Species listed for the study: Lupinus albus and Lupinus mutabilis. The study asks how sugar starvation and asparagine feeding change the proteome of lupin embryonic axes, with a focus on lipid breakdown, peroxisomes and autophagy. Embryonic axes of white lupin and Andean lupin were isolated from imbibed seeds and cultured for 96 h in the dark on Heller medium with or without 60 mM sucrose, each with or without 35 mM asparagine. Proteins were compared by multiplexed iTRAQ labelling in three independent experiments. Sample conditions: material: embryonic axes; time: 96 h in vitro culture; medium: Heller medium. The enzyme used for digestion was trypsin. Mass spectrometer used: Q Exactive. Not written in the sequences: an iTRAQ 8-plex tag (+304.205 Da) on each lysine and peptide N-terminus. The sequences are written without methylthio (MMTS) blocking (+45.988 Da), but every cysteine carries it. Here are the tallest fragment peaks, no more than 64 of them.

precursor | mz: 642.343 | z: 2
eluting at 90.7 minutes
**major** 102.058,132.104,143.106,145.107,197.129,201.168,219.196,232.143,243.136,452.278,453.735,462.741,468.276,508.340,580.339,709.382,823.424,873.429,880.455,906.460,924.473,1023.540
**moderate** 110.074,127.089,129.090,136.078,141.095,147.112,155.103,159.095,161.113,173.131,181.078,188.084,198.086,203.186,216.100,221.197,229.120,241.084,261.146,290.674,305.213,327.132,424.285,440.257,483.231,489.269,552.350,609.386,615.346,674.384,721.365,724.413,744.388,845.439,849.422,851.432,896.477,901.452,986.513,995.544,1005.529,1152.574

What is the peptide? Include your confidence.
* FQENTVEL - 99%

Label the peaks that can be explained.
243.136: y(2)-H2O
261.146: y(2)
305.213: cleaved tag
424.285: a(1)
452.278: b(1)
552.350: a(2)
580.339: b(2)
709.382: b(3)
823.424: b(4)
896.477: a(5)
906.460: b(5)-H2O
924.473: b(5)
995.544: a(6)
1005.529: b(6)-H2O
1023.540: b(6)
1152.574: b(7)